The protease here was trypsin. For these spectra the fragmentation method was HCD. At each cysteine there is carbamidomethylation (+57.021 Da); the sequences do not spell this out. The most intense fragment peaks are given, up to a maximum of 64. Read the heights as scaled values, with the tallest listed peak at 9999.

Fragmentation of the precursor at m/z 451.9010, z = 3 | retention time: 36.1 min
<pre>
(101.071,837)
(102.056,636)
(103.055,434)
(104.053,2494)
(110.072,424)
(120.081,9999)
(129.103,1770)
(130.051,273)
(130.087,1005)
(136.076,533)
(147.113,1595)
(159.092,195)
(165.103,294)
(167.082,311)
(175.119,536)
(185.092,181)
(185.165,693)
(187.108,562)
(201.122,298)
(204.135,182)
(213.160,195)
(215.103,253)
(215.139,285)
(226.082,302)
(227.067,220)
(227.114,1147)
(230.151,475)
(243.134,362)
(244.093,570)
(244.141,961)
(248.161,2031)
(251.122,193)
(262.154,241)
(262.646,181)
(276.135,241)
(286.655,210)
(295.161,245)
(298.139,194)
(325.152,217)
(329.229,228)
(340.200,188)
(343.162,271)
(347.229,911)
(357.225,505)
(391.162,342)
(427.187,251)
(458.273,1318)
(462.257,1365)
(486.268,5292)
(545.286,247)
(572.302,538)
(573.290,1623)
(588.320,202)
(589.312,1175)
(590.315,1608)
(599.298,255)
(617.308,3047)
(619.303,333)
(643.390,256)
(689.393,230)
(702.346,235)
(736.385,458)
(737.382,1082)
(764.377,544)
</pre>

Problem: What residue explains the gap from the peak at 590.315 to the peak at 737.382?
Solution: The residue matching the gap of 147.067 is phenylalanine (F), residue mass 147.068.

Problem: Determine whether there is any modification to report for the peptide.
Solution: No, none to report.

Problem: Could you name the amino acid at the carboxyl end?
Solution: Lysine [K].

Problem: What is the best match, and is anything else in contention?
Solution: SRLEMFQDVTK
Estimated probability: 99%
Runners-up: none

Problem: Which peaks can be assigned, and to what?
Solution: 101.071 (immonium Q), 102.056 (immonium E), 104.053 (immonium M), 120.081 (immonium F), 129.103 (y1-H2O), 130.087 (y1-NH3), 147.113 (y1), 187.108 (internal DV-CO), 201.122 (internal VT), 215.103 (internal DV), 215.139 (internal LE-CO), 227.114 (b2-NH3), 230.151 (y2-H2O), 243.134 (internal LE), 244.093 (internal QD), 244.141 (b2), 248.161 (y2), 276.135 (internal FQ), 286.655 (y5-H2O++), 329.229 (a3), 340.200 (b3-NH3), 343.162 (internal QDV), 347.229 (y3), 357.225 (b3), 391.162 (internal FQD), 458.273 (a4), 462.257 (y4), 486.268 (b4), 572.302 (y5-H2O), 573.290 (y5-NH3), 589.312 (a5), 590.315 (y5), 599.298 (b5-H2O), 617.308 (b5), 736.385 (a6), 737.382 (y6), 764.377 (b6)

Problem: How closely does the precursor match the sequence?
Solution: Error in ppm: +3.9 (calculated m/z 451.8992).

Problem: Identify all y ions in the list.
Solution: y1, y2, y3, y4, y5 and y6.

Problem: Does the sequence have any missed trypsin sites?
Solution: 1, after R2.